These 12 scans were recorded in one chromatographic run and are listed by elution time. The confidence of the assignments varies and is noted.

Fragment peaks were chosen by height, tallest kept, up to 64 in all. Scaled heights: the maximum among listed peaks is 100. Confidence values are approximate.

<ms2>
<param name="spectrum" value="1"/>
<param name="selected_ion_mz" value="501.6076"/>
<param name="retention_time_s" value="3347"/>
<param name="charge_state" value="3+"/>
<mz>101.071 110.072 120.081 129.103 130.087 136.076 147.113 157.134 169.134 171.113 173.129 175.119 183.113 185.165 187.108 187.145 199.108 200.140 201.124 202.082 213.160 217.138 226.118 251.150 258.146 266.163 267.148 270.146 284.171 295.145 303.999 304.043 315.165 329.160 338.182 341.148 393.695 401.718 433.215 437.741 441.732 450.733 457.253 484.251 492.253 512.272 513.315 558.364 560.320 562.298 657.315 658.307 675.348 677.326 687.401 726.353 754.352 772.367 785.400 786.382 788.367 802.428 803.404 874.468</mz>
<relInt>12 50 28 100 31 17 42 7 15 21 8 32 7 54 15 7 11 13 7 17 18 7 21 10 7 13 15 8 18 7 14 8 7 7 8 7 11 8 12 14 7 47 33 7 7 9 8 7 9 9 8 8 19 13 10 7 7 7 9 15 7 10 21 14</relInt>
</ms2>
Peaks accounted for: nothing assigned
Possible sequences: unknown
Measured neutral mass: 1501.801 Da

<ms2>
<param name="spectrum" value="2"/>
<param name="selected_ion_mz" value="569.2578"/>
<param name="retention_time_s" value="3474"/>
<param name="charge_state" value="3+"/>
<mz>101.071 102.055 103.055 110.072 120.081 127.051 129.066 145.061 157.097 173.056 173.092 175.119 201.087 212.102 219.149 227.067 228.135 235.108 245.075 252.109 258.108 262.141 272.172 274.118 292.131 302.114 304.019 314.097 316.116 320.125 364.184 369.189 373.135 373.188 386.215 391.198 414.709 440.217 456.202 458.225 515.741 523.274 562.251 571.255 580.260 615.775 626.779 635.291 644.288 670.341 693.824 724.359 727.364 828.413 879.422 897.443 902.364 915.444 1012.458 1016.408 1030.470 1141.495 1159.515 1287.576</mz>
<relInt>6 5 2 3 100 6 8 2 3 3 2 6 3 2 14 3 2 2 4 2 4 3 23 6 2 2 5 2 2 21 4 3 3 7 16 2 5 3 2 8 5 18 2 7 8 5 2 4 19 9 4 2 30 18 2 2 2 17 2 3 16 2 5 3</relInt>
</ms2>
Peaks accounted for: nothing assigned
Possible sequences: unknown
Measured neutral mass: 1704.752 Da

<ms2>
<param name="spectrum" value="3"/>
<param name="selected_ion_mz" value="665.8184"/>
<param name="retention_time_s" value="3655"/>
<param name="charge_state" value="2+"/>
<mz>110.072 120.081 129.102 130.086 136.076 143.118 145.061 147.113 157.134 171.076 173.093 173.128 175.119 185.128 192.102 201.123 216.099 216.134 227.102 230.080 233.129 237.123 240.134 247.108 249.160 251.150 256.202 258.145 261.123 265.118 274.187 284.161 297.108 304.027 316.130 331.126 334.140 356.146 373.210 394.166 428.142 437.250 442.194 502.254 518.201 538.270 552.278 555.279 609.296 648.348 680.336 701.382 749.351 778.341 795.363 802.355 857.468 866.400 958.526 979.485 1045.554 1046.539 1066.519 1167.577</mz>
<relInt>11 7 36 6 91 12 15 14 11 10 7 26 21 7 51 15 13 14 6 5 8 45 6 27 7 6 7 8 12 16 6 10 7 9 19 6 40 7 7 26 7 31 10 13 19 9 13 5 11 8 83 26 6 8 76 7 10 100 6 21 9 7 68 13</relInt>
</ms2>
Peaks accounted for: nothing assigned
Possible sequences: not identified
Measured neutral mass: 1329.622 Da
A peptide near this m/z would explain some peaks: ATISTGVPTQDIK (2+), giving y1 147.113; b2 173.093; b4 373.210; y6 701.382; y8 857.468; y9 958.526; y10 1045.554

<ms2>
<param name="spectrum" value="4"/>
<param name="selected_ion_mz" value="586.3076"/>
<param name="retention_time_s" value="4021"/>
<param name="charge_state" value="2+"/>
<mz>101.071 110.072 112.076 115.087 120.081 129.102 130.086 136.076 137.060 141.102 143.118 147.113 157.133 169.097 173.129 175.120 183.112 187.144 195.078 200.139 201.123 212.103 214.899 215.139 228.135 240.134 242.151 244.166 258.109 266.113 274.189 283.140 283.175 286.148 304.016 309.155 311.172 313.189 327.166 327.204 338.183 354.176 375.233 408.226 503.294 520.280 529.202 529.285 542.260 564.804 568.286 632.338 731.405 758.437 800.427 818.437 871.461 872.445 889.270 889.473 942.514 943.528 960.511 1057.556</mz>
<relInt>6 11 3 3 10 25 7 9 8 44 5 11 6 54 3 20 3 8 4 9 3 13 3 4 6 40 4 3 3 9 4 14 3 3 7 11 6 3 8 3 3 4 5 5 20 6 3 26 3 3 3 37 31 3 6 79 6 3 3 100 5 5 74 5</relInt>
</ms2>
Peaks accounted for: nothing assigned
Possible sequences: no confident match
Measured neutral mass: 1170.601 Da

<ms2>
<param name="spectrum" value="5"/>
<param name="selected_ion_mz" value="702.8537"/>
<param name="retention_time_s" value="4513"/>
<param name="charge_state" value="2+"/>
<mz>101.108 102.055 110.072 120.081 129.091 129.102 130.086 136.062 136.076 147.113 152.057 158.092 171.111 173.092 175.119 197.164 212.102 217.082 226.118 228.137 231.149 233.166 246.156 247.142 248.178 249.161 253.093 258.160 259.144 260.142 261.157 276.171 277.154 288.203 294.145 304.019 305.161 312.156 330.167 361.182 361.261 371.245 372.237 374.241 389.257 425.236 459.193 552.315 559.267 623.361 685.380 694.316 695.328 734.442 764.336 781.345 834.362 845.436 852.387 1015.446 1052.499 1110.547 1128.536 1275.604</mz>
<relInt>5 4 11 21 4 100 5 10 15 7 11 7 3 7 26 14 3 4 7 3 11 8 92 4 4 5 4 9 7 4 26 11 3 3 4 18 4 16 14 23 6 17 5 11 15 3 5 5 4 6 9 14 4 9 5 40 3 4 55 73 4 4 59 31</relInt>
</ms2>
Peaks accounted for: nothing assigned
Possible sequences: unknown
Measured neutral mass: 1403.693 Da

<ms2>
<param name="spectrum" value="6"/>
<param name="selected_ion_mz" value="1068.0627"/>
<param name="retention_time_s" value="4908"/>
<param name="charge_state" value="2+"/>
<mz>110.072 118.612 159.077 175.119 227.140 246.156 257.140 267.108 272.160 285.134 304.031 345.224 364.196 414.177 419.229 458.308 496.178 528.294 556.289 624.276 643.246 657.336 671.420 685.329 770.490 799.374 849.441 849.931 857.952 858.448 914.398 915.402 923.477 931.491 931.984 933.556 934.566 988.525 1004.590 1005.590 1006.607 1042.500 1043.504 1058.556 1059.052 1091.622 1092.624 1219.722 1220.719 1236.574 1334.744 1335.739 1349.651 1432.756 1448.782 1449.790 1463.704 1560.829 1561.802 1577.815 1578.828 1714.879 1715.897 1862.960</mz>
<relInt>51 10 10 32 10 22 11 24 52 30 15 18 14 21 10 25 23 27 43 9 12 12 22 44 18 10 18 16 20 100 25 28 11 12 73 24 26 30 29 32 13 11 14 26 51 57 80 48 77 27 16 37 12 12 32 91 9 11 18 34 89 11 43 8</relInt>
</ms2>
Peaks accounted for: nothing assigned
Possible sequences: no reliable match
Measured neutral mass: 2134.111 Da
A peptide near this m/z would explain some peaks: SAIFHENDKSAYVNVLVAR (2+), giving b2 159.077; y1 175.119; y2 246.156; b3 272.160; y3 345.224; b4 419.229; y4 458.308; b5 556.289; y6 671.420; b6 685.329; y7 770.490; b7 799.374; b8 914.398; y8 933.556; y9 1004.590; b9 1042.500; y10 1091.622; y11 1219.722; y12 1334.744; y13 1448.782; y15 1714.879

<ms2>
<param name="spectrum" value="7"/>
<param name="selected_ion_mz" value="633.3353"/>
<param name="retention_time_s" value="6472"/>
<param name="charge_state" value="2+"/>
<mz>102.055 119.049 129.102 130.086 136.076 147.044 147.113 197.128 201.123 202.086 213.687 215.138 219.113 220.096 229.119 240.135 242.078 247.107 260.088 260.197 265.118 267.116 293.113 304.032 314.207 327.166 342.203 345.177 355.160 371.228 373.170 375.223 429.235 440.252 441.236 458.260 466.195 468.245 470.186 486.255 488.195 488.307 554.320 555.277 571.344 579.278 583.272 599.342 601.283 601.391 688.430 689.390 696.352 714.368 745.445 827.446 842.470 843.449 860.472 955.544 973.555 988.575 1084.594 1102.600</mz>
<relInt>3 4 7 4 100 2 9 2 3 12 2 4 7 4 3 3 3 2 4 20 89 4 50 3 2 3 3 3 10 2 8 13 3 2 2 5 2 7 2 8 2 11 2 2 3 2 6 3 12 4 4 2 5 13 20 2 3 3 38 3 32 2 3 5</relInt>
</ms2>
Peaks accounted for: nothing assigned
Possible sequences: unassigned
Measured neutral mass: 1264.656 Da

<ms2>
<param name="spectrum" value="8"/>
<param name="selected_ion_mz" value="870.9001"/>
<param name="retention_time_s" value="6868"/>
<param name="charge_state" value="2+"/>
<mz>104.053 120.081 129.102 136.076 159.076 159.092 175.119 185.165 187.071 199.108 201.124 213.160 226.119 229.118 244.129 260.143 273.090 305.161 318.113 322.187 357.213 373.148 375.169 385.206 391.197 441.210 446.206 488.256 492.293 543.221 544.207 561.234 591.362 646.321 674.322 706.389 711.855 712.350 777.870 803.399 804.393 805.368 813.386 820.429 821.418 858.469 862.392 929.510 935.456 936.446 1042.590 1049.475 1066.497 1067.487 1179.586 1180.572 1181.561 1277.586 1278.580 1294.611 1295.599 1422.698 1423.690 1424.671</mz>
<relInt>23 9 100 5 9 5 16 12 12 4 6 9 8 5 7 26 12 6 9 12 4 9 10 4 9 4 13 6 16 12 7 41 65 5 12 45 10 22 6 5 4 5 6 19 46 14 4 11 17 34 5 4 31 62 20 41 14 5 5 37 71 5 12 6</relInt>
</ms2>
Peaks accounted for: nothing assigned
Possible sequences: unknown
Measured neutral mass: 1739.786 Da

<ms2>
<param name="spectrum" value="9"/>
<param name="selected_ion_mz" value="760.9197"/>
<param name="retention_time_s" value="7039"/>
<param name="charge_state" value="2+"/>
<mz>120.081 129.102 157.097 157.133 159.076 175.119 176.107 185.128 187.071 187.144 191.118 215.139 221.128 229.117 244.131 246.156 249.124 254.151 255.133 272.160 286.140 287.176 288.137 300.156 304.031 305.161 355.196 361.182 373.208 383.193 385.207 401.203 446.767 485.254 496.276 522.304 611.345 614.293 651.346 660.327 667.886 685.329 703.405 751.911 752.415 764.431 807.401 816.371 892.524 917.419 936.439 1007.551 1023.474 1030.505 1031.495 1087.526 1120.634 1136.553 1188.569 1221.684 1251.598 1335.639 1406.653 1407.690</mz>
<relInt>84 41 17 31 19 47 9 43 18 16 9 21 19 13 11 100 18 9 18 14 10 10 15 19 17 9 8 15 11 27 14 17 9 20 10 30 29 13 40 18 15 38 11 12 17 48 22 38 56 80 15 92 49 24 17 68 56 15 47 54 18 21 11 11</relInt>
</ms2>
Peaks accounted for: nothing assigned
Possible sequences: no reliable match
Measured neutral mass: 1519.825 Da

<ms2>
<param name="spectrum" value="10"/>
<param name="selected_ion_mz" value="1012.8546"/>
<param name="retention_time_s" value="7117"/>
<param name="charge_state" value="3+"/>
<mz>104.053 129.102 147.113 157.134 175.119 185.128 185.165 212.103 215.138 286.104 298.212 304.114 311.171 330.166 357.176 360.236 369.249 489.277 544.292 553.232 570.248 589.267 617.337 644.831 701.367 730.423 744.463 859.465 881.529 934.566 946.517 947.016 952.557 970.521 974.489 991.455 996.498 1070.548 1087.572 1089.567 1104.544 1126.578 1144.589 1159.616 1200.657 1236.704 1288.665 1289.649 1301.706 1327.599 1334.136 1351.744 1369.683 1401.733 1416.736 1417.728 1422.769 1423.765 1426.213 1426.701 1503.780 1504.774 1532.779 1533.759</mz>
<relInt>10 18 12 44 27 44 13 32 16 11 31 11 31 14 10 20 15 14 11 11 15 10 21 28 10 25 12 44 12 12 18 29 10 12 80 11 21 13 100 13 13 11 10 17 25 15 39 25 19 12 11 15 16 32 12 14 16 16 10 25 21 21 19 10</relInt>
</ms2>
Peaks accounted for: nothing assigned
Possible sequences: unknown
Measured neutral mass: 3035.542 Da

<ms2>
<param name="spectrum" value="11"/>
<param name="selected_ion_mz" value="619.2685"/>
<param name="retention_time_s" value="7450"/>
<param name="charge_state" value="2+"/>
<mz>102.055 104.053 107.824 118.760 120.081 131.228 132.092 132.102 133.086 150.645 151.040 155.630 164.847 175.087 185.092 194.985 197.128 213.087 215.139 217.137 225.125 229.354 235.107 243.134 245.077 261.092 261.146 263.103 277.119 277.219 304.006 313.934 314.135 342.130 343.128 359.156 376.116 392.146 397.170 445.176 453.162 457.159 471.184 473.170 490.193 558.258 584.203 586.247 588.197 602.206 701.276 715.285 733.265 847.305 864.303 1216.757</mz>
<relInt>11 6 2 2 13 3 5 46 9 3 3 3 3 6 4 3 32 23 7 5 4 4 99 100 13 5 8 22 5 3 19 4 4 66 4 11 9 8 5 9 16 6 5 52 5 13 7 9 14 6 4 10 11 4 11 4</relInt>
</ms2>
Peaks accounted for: y2-H2O 243.134; a2 235.107; EPD internal 342.130; PDEM internal 473.170; y1 132.102; PD internal 213.087; b2 263.103; F immonium 120.081; DE internal 245.077; E immonium 102.055; b7 864.303; b6 733.265; DEM internal 376.116; y2 261.146; b3 392.146; M immonium 104.053; FE internal 277.119; b4-H2O 471.184; EM internal 261.092; PD-CO internal 185.092
Possible sequences:
- DFEPDEMIEL (prob. 0.85)
Elemental formula: C54H80N10O21S; Measured neutral mass: 1236.522 Da

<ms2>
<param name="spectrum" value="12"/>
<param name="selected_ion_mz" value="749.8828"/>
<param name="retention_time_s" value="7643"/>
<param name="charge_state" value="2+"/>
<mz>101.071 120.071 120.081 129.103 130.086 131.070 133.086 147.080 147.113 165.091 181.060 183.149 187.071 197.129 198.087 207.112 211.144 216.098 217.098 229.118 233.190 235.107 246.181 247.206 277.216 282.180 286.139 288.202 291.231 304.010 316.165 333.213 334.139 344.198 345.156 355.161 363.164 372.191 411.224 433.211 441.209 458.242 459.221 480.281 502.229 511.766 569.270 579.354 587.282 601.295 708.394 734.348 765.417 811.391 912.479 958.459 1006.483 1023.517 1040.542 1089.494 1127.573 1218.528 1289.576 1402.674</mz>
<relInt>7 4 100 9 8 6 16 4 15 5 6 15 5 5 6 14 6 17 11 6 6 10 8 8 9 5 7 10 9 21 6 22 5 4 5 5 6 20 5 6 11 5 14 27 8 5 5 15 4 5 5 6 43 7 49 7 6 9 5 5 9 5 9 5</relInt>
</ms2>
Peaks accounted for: nothing assigned
Possible sequences: no confident match
Measured neutral mass: 1497.751 Da

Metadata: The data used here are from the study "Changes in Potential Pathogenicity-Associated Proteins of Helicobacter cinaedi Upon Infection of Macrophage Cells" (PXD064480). The sample was taken from Helicobacter cinaedi CCUG 18818 = ATCC BAA-847. Recorded for this sample: strain: ATCC BAA-847. Proteins were cut into peptides with trypsin. MS used: Q Exactive HF.